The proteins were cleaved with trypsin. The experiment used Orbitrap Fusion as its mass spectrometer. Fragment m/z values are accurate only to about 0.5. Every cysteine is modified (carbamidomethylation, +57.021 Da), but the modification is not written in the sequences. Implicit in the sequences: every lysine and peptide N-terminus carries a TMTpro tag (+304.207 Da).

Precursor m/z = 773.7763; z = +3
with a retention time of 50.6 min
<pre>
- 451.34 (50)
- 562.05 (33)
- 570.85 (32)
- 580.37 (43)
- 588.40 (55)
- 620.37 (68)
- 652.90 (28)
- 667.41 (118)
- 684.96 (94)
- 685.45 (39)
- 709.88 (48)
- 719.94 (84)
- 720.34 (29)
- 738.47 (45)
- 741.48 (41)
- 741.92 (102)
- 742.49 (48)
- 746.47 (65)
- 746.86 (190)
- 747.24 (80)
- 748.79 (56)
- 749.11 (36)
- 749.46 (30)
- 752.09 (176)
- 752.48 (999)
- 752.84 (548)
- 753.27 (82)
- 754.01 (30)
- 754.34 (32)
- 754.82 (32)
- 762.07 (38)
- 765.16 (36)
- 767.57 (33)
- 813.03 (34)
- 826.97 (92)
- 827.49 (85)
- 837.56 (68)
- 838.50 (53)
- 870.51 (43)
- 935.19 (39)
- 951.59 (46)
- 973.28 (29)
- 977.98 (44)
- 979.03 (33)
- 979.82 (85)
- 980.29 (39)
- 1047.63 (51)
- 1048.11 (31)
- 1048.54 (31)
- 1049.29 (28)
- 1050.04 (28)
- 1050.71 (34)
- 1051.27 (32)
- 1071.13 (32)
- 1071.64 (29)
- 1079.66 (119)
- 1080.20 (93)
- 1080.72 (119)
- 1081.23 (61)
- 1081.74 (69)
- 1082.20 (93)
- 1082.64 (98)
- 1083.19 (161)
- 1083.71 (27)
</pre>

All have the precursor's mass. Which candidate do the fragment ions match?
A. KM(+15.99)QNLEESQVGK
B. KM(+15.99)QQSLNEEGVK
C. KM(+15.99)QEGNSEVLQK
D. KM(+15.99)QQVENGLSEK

Option D. Tally of matched b and y ions: 7 for A, 4 for B, 5 for C and 13 for D.

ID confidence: 0.99
Explained peaks: {"451.34": "y(1)", "580.37": "y(2)", "667.41": "y(3)", "684.96": "b(6)²⁺", "741.92": "b(7)²⁺", "826.97": "b(9)²⁺", "837.56": "y(5)", "951.59": "y(6)", "1080.72": "y(7)"}